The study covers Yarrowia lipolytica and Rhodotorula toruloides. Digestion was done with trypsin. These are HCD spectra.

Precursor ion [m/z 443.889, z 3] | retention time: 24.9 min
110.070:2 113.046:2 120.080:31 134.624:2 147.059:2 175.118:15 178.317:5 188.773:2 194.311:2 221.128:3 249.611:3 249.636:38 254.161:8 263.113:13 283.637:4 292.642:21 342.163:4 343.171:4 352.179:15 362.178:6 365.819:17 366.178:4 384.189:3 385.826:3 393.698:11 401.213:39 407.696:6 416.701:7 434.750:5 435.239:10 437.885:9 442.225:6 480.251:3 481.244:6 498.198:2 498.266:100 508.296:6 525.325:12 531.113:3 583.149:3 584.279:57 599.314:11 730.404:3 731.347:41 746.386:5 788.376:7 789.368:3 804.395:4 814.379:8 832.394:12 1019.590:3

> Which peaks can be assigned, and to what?
175.118,y1 +R
401.213,y3 +PE
498.266,y4 +P
249.636,y4^2+
599.314,y5 +T
746.386,y6 +F
254.161,b2 +PR
584.279,b5 +QSD
292.642,b5^2+
731.347,b6 +F
366.178,b6^2+
832.394,b7 +T
416.701,b7^2+
384.189,y3-NH3
480.251,y4-H2O
481.244,y4-NH3
283.637,b5-H2O^2+
814.379,b7-H2O
407.696,b7-H2O^2+
804.395,a7
437.885,parent-H2O^3+
120.080,immonium F

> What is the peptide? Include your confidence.
PRQSDFTPPER
Reliability: firm, 99%

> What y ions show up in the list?
y1, y3, y4, y5 and y6.

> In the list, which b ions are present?
b2, b5, b6 and b7.

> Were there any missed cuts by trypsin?
Number missed: 1, directly after R2.